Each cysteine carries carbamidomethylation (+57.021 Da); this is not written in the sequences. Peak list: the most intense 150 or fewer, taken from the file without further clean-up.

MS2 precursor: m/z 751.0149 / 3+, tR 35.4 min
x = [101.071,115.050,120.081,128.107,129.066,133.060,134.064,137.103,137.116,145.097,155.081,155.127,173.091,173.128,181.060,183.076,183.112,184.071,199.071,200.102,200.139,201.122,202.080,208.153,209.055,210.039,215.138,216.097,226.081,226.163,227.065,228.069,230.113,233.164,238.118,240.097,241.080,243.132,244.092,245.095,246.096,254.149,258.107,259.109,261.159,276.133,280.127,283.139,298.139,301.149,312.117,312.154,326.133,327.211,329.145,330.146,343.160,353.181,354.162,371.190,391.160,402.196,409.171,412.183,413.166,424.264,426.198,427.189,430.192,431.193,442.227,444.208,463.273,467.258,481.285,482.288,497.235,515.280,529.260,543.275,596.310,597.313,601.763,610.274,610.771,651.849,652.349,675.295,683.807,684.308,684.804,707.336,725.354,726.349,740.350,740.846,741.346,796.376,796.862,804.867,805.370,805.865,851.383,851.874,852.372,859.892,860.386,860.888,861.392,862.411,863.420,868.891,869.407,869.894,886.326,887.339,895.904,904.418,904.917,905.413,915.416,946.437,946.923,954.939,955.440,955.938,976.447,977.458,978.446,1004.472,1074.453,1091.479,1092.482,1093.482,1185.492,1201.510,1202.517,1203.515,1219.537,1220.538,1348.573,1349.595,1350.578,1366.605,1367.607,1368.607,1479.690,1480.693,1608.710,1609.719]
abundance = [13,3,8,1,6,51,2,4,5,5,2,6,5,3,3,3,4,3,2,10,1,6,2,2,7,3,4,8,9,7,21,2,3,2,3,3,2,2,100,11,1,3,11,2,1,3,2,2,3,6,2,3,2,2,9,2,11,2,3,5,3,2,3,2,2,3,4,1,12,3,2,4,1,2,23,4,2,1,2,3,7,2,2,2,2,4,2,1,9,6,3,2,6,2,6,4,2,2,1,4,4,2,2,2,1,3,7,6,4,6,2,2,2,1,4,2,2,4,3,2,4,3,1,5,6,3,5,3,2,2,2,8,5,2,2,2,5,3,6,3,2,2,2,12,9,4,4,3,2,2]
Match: DQVTAQEIFQDNHEDGPTAK(+8), probability 99%
Elemental formula: C88[13C]6H143N25[15N]2O37
Calculated mass: 2250.0280 Da
Organism: Homo sapiens
Observed mass: 2250.023 Da
Residues whose order the peaks leave open: D1-Q2
Matched peaks:
m/z 244.09: b2
m/z 481.29: y5
m/z 227.07: b2-NH3
m/z 101.07: immonium Q
m/z 430.19: int TAQE
m/z 1366.61: y12
m/z 245.10: b2 isotope
m/z 258.11: int QE
m/z 343.16: b3
m/z 200.10: int AQ
m/z 329.15: int AQE
m/z 1367.61: y12 isotope
m/z 226.08: b2-H2O
m/z 683.81: y12++
m/z 120.08: immonium F
m/z 216.10: a2
m/z 1091.48: y10
m/z 860.39: y15-NH3++
m/z 596.31: y6
m/z 226.16: y2
m/z 155.13: y1
m/z 725.35: y7
m/z 201.12: int VT
m/z 860.89: y15-NH3++ isotope
m/z 684.31: y12++ isotope
m/z 301.15: int TAQ
m/z 862.41: y8
m/z 1219.54: y11
m/z 740.35: y13++
m/z 955.44: y17++ isotope
m/z 976.45: y9
m/z 173.09: int TA
m/z 137.12: y1-H2O
m/z 954.94: y17++
m/z 145.10: int TA-CO
m/z 1092.48: y10 isotope
m/z 1202.52: y11-NH3
m/z 371.19: int QEI
m/z 426.20: b4-H2O
m/z 904.42: y16++
m/z 444.21: b4
m/z 804.87: y14++
m/z 183.11: int VT-H2O
m/z 1368.61: y12 2nd isotope
m/z 1479.69: y13
m/z 805.37: y14++ isotope
m/z 861.39: y15-NH3++ 2nd isotope
m/z 482.29: y5 isotope
m/z 740.85: y13++ isotope
m/z 215.14: int EI-CO
m/z 173.13: int VT-CO
m/z 955.94: y17++ 2nd isotope
m/z 276.13: int FQ
m/z 859.89: y15-H2O++
m/z 977.46: y9 isotope
m/z 424.26: y4
m/z 904.92: y16++ isotope
m/z 1220.54: y11 isotope
m/z 391.16: int FQD
m/z 946.44: y17-NH3++
m/z 1203.52: y11-NH3 isotope
m/z 230.11: int QE-CO
m/z 431.19: int TAQE isotope
m/z 684.80: y12++ 2nd isotope
m/z 240.10: int QE-H2O
m/z 1480.69: y13 isotope
m/z 233.16: int IF-CO
m/z 353.18: int QEI-H2O
m/z 1004.47: y18++
m/z 905.41: y16++ 2nd isotope
m/z 601.76: y11-NH3++
m/z 863.42: y8 isotope
m/z 610.27: y11++
m/z 868.89: y15++
m/z 228.07: b2-NH3 isotope
m/z 1093.48: y10 2nd isotope
m/z 243.13: int EI
m/z 442.23: int AQEI
m/z 597.31: y6 isotope
m/z 610.77: y11++ isotope
m/z 326.13: b3-NH3
m/z 330.15: int AQE isotope
m/z 741.35: y13++ 2nd isotope
m/z 805.87: y14++ 2nd isotope
m/z 259.11: int QE isotope
m/z 327.21: y3
m/z 707.34: y7-H2O
m/z 155.08: int GP
m/z 208.15: y2-H2O
m/z 283.14: int TAQ-H2O
m/z 497.24: b5-H2O
m/z 1074.45: y10-NH3
m/z 895.90: y16-NH3++
m/z 261.16: int IF
m/z 463.27: y5-H2O
m/z 246.10: b2 2nd isotope
m/z 675.30: y12-NH3++

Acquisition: Sample source (organism): Homo sapiens. Recorded for this sample: strain: HEK293T; material: nuclear extract pull-down; extract: mononucleosome pull-down, in-gel digest; bait: H2AK119ub1 mononucleosome and unmodified H2A mononucleosome mixed. Peptides were produced with trypsin as the protease. MS2 spectra: HCD, acquired on Q Exactive.